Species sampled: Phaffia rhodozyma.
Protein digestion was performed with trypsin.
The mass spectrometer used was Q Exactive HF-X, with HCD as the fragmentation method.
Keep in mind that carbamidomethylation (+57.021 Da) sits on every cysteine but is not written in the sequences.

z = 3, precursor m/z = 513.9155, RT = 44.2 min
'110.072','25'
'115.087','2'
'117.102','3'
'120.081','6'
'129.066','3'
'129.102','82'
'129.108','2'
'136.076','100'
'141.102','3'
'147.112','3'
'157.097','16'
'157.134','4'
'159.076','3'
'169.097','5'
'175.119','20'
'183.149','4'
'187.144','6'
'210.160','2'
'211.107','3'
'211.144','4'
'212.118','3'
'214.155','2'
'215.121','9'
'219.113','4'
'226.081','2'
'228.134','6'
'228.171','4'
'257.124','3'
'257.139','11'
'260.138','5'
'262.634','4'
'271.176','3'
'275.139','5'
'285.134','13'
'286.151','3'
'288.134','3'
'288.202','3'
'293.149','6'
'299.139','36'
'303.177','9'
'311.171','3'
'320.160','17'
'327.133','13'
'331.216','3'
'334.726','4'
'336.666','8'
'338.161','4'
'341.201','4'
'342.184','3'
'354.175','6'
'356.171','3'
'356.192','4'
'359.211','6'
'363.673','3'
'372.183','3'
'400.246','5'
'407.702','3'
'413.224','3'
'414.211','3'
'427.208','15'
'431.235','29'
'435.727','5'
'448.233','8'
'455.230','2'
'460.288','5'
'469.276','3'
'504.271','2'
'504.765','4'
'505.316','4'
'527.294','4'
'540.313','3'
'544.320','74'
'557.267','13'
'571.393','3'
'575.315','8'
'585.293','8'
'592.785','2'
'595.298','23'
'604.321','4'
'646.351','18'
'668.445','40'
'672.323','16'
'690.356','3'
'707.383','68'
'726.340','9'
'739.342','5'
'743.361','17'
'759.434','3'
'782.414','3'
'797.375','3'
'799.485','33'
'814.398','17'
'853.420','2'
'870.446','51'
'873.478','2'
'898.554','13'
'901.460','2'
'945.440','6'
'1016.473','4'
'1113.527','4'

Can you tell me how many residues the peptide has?
Peptide length = 14 residues.

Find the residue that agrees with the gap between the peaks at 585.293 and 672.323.
Taking the difference yields 87.030, in agreement with serine (S), residue mass 87.032.

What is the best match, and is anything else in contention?
HFAAPAMAASHCLR (prob. 0.99)

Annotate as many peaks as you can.
| m/z | ion |
|---|---|
| 110.072 | immonium H |
| 595.298 | b(6) |
| 175.119 | y(1) |
| 814.398 | y(7) |
| 743.361 | y(6) |
| 672.323 | y(5) |
| 427.208 | b(4) |
| 557.267 | y(10) 2+ |
| 285.134 | b(2) |
| 257.139 | a(2) |
| 726.340 | b(7) |
| 585.293 | y(4) |
| 448.233 | y(3) |
| 336.666 | y(5) 2+ |
| 945.440 | y(8) |
| 293.149 | y(4) 2+ |
| 120.081 | immonium F |
| 1113.527 | y(10) |
| 338.161 | b(3)-H2O |
| 262.634 | b(5) 2+ |
| 1016.473 | y(9) |
| 372.183 | y(6) 2+ |
| 271.176 | y(2)-NH3 |
| 288.202 | y(2) |
| 407.702 | y(7) 2+ |
| 356.171 | b(3) |
| 363.673 | b(7) 2+ |
| 311.171 | internal AAPA |
| 797.375 | b(8) |
| 592.785 | y(11) 2+ |
Further peaks fit a co-eluting peptide: KVMPAVIIR, 2+, precursor 513.83. Ions: b(2) 228.171, b(3) 359.211, y(5) 571.393, y(6) 668.445, y(7) 799.485, y(8) 898.554